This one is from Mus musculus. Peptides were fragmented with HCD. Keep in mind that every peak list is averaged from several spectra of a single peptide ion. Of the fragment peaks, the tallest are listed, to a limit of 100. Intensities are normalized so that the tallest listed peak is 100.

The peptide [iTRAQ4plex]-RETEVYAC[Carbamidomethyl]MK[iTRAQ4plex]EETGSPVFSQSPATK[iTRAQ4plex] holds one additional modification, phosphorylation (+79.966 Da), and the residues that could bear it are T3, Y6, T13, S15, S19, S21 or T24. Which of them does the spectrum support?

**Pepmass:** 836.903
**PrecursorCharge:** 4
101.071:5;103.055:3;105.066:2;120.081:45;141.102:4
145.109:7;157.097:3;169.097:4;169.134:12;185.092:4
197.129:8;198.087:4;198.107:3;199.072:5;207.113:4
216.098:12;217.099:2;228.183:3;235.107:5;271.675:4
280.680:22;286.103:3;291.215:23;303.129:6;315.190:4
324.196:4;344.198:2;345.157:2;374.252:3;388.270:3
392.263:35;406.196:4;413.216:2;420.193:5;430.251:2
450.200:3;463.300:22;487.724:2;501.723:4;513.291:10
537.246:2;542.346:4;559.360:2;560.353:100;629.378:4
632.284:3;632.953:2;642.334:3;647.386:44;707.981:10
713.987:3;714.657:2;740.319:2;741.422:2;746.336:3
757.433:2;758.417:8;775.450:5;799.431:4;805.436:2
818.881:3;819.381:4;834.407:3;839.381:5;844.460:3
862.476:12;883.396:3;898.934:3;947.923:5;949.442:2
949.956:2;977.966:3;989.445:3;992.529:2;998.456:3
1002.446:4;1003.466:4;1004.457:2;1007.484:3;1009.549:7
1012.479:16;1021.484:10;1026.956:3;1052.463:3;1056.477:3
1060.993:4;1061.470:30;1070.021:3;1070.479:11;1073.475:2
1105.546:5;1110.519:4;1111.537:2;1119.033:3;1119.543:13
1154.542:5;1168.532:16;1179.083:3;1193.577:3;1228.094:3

Putting the modification on T3 matches b5(2+) at 420.193, b4 at 740.319 and b5 at 839.381; putting it on Y6 does not. Placement on T3 fits b5(2+) at 420.193, b5 at 839.381 and b12(2+) at 947.923; placement on T13 does not. On the basis of b5(2+) at 420.193, b5 at 839.381 and b12(2+) at 947.923, the site that fits is T3, not S15. The modification sits at T3, so the peptide is [iTRAQ4plex]-RET[Phospho]EVYAC[Carbamidomethyl]MK[iTRAQ4plex]EETGSPVFSQSPATK[iTRAQ4plex].

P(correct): 0.99
Fragment assignments: 560.35: y4; 120.08: imm F; 647.39: y5; 392.26: y2; 1061.47: b15-H2O(2+); 291.22: y1; 280.68: y4(2+); 463.30: y3; 1168.53: b17(2+); 1119.54: b17-H3PO4(2+); 216.10: int SQ; 862.48: y7; 169.13: int PV-CO; 1070.48: b15(2+); 1021.48: b15-H3PO4(2+); 513.29: b3-H3PO4; 197.13: int PV; 758.42: y6-NH3; 1009.55: y8; 145.11: cleaved tag; 303.13: int SQS; 775.45: y6; 235.11: int YA; 101.07: imm Q; 839.38: b5; 420.19: b5(2+); 947.92: b12(2+); 271.68: y4-H2O(2+); 542.35: y4-H2O; 324.20: y5(2+); 141.10: int PA-CO; 169.10: int PA; 207.11: int YA-CO; 1002.45: b6; 185.09: int SP; 629.38: y5-H2O; 198.09: int SQ-H2O; 315.19: y5-H2O(2+); 501.72: b6(2+); 1003.47: b6 13C; 819.38: b10(2+) 13C; 834.41: b11-H3PO4(2+); 157.10: int SP-CO; 977.97: b14-H3PO4(2+); 1026.96: b14(2+); 1070.02: b16-H3PO4(2+); 883.40: b11(2+); 632.28: b12(3+); 642.33: b4-H3PO4; 450.20: int FSQS; 844.46: y7-H2O; 374.25: y2-H2O; 746.34: b16(3+); 898.93: b12-H3PO4(2+); 989.45: b13-H2O(2+); 818.88: b10(2+); 713.99: b15(3+); 998.46: b13(2+); 537.25: b7(2+); 757.43: y6-H2O; 344.20: int PVF; 740.32: b4; 217.10: int SQ 13C; 992.53: y8-NH3; 1073.48: b7; 1004.46: b6 13C2; 430.25: b2